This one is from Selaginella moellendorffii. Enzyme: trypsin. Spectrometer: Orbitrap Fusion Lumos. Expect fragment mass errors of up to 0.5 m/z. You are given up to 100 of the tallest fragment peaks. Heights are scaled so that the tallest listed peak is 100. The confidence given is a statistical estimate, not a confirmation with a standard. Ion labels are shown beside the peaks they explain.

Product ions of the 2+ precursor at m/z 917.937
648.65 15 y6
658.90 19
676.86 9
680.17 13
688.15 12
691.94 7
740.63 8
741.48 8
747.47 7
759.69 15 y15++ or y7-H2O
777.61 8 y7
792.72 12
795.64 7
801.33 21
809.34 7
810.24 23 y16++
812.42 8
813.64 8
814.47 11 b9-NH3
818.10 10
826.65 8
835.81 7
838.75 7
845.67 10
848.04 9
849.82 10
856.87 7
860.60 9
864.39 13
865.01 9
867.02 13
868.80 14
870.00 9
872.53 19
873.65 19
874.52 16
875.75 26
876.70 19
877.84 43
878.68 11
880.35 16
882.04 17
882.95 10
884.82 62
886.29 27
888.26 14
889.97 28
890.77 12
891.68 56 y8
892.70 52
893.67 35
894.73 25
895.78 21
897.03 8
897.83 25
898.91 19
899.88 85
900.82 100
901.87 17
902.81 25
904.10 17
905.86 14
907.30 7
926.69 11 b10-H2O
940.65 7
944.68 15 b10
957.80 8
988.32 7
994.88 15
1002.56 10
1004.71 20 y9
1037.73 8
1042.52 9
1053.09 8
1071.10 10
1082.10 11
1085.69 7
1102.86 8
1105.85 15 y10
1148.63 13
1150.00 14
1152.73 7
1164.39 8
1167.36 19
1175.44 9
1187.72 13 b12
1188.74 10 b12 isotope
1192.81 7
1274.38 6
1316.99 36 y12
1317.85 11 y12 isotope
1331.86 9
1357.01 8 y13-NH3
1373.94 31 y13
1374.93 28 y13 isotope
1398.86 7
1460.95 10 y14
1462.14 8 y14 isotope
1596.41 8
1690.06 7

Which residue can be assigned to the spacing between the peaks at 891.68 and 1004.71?
Subtraction gives 113.03, which matches the residue mass of leucine or isoleucine (L/I) (113.08).

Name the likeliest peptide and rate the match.
1) ESTGSGPNTLNESETLAK	very high, 99%

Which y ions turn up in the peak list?
y6, y7, y8, y9, y10, y12, y13, y14 and y16.

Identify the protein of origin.
Uncharacterized protein (SELMODRAFT_158309, D8SU55), residues 216 to 233.